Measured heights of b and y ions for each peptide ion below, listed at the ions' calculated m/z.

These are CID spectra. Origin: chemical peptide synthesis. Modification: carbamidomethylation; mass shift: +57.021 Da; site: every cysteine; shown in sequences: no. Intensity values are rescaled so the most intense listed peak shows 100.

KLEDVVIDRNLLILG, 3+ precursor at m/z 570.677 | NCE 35
186.12 1 b_3 2+
189.12 5 y_2
242.19 1 b_2
293.17 1 b_5 2+
302.21 2 y_3
371.23 1 b_3
399.24 1 b_7 2+
399.76 1 y_7 2+
415.29 1 y_4
457.28 1 y_8 2+
486.26 1 b_4
513.82 1 y_9 2+
528.38 1 y_5
534.81 1 b_9 2+
563.35 1 y_10 2+
585.32 1 b_5
591.83 1 b_10 2+
612.89 1 y_11 2+
642.42 1 y_6
648.37 7 b_11 2+
670.40 1 y_12 2+
684.39 1 b_6
704.91 15 b_12 2+
734.92 1 y_13 2+
761.45 100 b_13 2+
791.46 1 y_14 2+
797.48 1 b_7
798.52 1 y_7
818.00 1 b_14 2+
912.50 1 b_8
913.55 1 y_8
1026.63 1 y_9
1068.60 1 b_9

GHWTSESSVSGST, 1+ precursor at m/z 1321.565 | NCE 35
381.17 3 b_3
450.22 1 y_5
482.21 2 b_4
569.25 2 b_5
624.28 3 y_7
698.29 20 b_6
753.33 2 y_8
785.32 14 b_7
840.36 7 y_9
872.35 16 b_8
941.41 8 y_10
971.42 66 b_9
1058.45 47 b_10
1115.48 27 b_11
1127.49 20 y_11
1202.51 100 b_12
1264.54 3 y_12

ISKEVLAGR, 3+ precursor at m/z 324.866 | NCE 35
152.09 5 y_3 2+
175.12 3 y_1
201.12 8 b_2
208.63 13 y_4 2+
229.63 1 b_4 2+
232.14 17 y_2
258.17 1 y_5 2+
279.17 8 b_5 2+
303.18 79 y_3
329.22 1 b_3
335.71 12 b_6 2+
371.23 3 b_7 2+
386.74 19 y_7 2+
399.74 1 b_8 2+
416.26 13 y_4
430.25 100 y_8 2+
458.26 2 b_4
515.33 1 y_5
557.33 17 b_5
644.37 1 y_6
670.41 1 b_6

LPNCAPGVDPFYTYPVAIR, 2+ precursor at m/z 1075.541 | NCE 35
325.19 1 b_3
359.24 1 y_3
458.31 1 y_4
485.22 4 b_4
555.36 12 y_5
556.25 15 b_5
613.83 1 y_10 2+
653.31 1 b_6
671.35 1 y_11 2+
710.33 2 b_7
718.42 8 y_6
749.39 1 y_13 2+
797.92 13 y_14 2+
809.40 9 b_8
819.47 8 y_7
833.44 5 y_15 2+
913.45 3 y_16 2+
924.42 45 b_9
970.47 2 y_17 2+
982.54 6 y_8
1019.00 13 y_18 2+
1021.48 2 b_10
1129.60 2 y_9
1168.55 2 b_11
1226.66 100 y_10
1331.61 2 b_12
1341.68 36 y_11
1432.66 3 b_13
1440.75 3 y_12
1497.77 4 y_13
1594.83 80 y_14
1595.72 33 b_14
1665.86 9 y_15
1692.77 1 b_15
1791.84 2 b_16
1825.89 2 y_16
1862.88 1 b_17
1939.94 2 y_17
1975.96 2 b_18

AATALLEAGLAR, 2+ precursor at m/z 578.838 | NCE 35
175.12 6 y_1
244.13 4 b_3
246.16 28 y_2
315.17 8 b_4
359.24 37 y_3
365.22 1 y_7 2+
416.26 100 y_4
421.76 1 y_8 2+
428.25 38 b_5
457.28 1 y_9 2+
487.30 52 y_5
507.80 17 y_10 2+
541.33 53 b_6
543.32 2 y_11 2+
616.34 75 y_6
670.38 33 b_7
729.43 66 y_7
741.41 68 b_8
798.44 29 b_9
842.51 28 y_8
911.52 35 b_10
913.55 9 y_9
982.56 20 b_11
1014.59 3 y_10
1085.63 1 y_11

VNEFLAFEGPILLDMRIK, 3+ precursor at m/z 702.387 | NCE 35
214.12 4 b_2
260.20 1 y_2
274.17 1 y_4 2+
331.69 1 y_5 2+
343.16 8 b_3
388.23 1 y_6 2+
416.30 1 y_3
490.23 5 b_4
501.31 1 y_8 2+
547.34 4 y_4
549.84 2 y_9 2+
578.35 24 y_10 2+
603.31 10 b_5
642.87 8 y_11 2+
662.37 2 y_5
674.35 9 b_6
716.41 42 y_12 2+
751.92 100 y_13 2+
775.45 1 y_6
808.47 77 y_14 2+
821.42 2 b_7
882.00 70 y_15 2+
888.53 1 y_7
923.48 1 b_16 2+
946.52 88 y_16 2+
950.46 3 b_8
1001.62 1 y_8
1003.54 15 y_17 2+
1007.48 1 b_9
1098.67 1 y_9
1104.54 1 b_10
1155.69 1 y_10
1217.62 1 b_11
1284.73 1 y_11
1330.70 1 b_12
1431.80 1 y_12
1443.79 1 b_13
1558.82 1 b_14

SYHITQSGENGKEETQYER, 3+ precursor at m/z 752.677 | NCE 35
234.12 1 y_3 2+
251.10 3 b_2
251.13 3 b_4 2+
298.15 1 y_4 2+
304.16 1 y_2
388.16 20 b_3
409.20 1 b_7 2+
413.19 1 y_6 2+
467.22 3 y_3
501.25 11 b_4
502.23 3 b_9 2+
541.76 2 y_8 2+
559.25 1 b_10 2+
570.27 4 y_9 2+
595.28 3 y_4
602.29 5 b_5
627.29 12 y_10 2+
651.81 2 b_12 2+
696.33 9 y_5
716.33 7 b_13 2+
720.32 11 y_12 2+
730.35 5 b_6
763.84 11 y_13 2+
780.85 3 b_14 2+
817.38 3 b_7
825.37 8 y_6
827.87 10 y_14 2+
831.37 2 b_15 2+
874.41 1 b_8
878.39 100 y_15 2+
895.40 1 b_16 2+
934.93 69 y_16 2+
954.42 14 y_7
1003.45 23 b_9
1003.46 23 y_17 2+
1041.46 3 b_18 2+
1082.51 1 y_8
1117.49 2 b_10
1139.53 1 y_9
1174.51 2 b_11
1253.58 2 y_10
1302.61 1 b_12
1382.62 1 y_11
1439.64 1 y_12
1526.67 1 y_13
1661.74 1 b_15
1755.78 1 y_15

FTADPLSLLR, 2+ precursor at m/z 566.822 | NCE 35
175.12 2 y_1
249.12 37 b_2
288.20 8 y_2
301.21 1 y_5 2+
320.16 2 b_3
349.73 7 y_6 2+
401.29 5 y_3
407.25 2 y_7 2+
435.19 62 b_4
442.76 2 y_8 2+
488.32 9 y_4
493.29 4 y_9 2+
532.24 1 b_5
601.40 3 y_5
645.32 5 b_6
698.46 100 y_6
732.36 3 b_7
813.48 32 y_7
845.44 4 b_8
884.52 91 y_8
958.52 4 b_9
985.57 6 y_9

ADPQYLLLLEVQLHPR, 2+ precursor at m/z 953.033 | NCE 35
272.17 4 y_2
284.12 1 b_3
409.23 11 y_3
412.18 1 b_4
496.29 1 y_8 2+
522.31 7 y_4
552.83 1 y_9 2+
575.25 5 b_5
609.37 1 y_10 2+
650.37 13 y_5
665.91 1 y_11 2+
688.33 7 b_6
747.45 4 y_12 2+
749.44 19 y_6
801.41 15 b_7
811.47 1 y_13 2+
817.45 1 b_14 2+
860.00 100 y_14 2+
878.48 27 y_7
914.50 20 b_8
991.57 25 y_8
1027.58 14 b_9
1104.65 19 y_9
1156.62 11 b_10
1217.74 12 y_10
1255.69 12 b_11
1330.82 9 y_11
1383.75 2 b_12
1493.88 3 y_12
1496.84 7 b_13
1633.89 12 b_14

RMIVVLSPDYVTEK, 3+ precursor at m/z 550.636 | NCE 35
189.11 1 y_3 2+
201.12 3 b_3 2+
250.65 1 b_4 2+
276.16 1 y_2
288.15 1 b_2
300.19 5 b_5 2+
320.17 1 y_5 2+
356.73 43 b_6 2+
377.20 7 y_3
377.68 6 y_6 2+
400.25 78 b_7 2+
401.23 38 b_3
426.21 100 y_7 2+
469.73 59 y_8 2+
476.27 4 y_4
500.30 20 b_4
506.29 4 b_9 2+
526.27 32 y_9 2+
575.80 6 y_10 2+
587.82 4 b_10 2+
599.37 66 b_5
625.34 1 y_11 2+
637.35 10 b_11 2+
639.33 6 y_5
681.88 1 y_12 2+
687.88 6 b_12 2+
712.45 59 b_6
747.40 1 y_13 2+
752.40 5 b_13 2+
754.36 7 y_6
799.49 50 b_7
851.41 90 y_7
896.54 1 b_8
938.45 37 y_8
1011.57 1 b_9
1051.53 5 y_9
1150.60 1 y_10
1174.63 1 b_10
1273.70 1 b_11
1374.74 1 b_12

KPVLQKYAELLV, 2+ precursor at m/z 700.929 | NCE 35
226.15 2 b_2
231.17 2 y_2
325.22 4 b_3
344.25 2 y_3
418.25 1 y_7 2+
429.27 1 b_7 2+
438.31 9 b_4
464.78 1 b_8 2+
473.30 1 y_4
482.28 1 y_8 2+
529.31 5 b_9 2+
544.33 1 y_5
566.37 13 b_5
585.85 36 b_10 2+
588.36 1 y_10 2+
636.88 7 y_11 2+
642.39 100 b_11 2+
694.46 2 b_6
707.40 1 y_6
835.49 2 y_7
857.52 4 b_7
928.56 4 b_8
963.55 1 y_8
1057.60 6 b_9
1076.64 2 y_9
1170.69 5 b_10
1175.70 2 y_10
1272.76 3 y_11
1283.77 1 b_11

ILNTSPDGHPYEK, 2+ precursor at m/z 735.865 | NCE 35
227.18 3 b_2
276.16 2 y_2
341.22 5 b_3
423.19 12 y_7 2+
439.22 2 y_3
442.27 5 b_4
468.23 1 b_9 2+
471.72 1 y_8 2+
515.24 4 y_9 2+
516.76 1 b_10 2+
529.30 8 b_5
536.27 56 y_4
565.76 2 y_10 2+
598.29 1 b_11 2+
622.78 40 y_11 2+
662.81 2 b_12 2+
673.33 4 y_5
679.32 13 y_12 2+
730.35 3 y_6
741.38 1 b_7
798.40 1 b_8
845.38 3 y_7
935.46 34 b_9
942.43 100 y_8
1029.46 31 y_9
1032.51 2 b_10
1130.51 13 y_10
1195.57 3 b_11
1244.55 16 y_11
1324.62 5 b_12
1357.64 1 y_12

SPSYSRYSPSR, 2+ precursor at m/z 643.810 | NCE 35
185.09 8 b_2
262.15 4 y_2
272.12 13 b_3
305.15 2 y_5 2+
359.20 42 y_3
383.20 2 y_6 2+
421.20 2 b_7 2+
426.72 6 y_7 2+
435.19 8 b_4
446.24 44 y_4
464.71 6 b_8 2+
508.25 26 y_8 2+
513.24 8 b_9 2+
522.22 7 b_5
551.77 43 y_9 2+
556.75 11 b_10 2+
600.29 29 y_10 2+
609.30 100 y_5
678.32 39 b_6
765.40 2 y_6
841.38 28 b_7
852.43 5 y_7
928.42 68 b_8
1015.50 4 y_8
1025.47 7 b_9
1102.53 4 y_9
1112.50 70 b_10

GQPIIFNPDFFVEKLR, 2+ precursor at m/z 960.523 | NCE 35
283.14 1 b_3
288.20 2 y_2
396.22 5 b_4
416.30 4 y_3
509.31 4 b_5
527.29 2 y_8 2+
545.34 6 y_4
575.82 5 y_9 2+
632.84 4 y_10 2+
644.41 16 y_5
656.38 15 b_6
706.37 11 y_11 2+
770.42 12 b_7
791.48 3 y_6
816.92 3 b_14 2+
819.46 6 y_13 2+
867.47 10 b_8
867.98 87 y_14 2+
932.01 20 y_15 2+
938.55 100 y_7
982.50 5 b_9
1053.57 3 y_8
1129.57 1 b_10
1150.63 43 y_9
1264.67 90 y_10
1276.64 9 b_11
1375.70 6 b_12
1411.74 32 y_11
1504.75 1 b_13
1524.82 11 y_12
1632.84 3 b_14
1637.91 1 y_13
1734.96 1 y_14
1745.93 5 b_15